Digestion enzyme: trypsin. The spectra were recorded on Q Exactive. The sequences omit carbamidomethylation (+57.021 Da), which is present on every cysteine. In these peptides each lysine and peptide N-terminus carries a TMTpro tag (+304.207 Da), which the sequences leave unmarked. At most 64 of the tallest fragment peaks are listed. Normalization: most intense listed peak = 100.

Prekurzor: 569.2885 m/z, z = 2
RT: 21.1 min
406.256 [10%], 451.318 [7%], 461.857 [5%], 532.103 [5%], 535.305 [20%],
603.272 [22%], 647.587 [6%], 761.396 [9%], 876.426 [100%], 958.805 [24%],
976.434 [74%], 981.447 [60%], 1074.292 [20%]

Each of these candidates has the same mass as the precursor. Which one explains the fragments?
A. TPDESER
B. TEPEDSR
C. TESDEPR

Answer: B
Looking at matched b and y ions, we get 1 for A, 5 for B and 3 for C.

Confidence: 95%
Peak assignments:
406.256: b1
535.305: b2
603.272: y5
761.396: b4
876.426: b5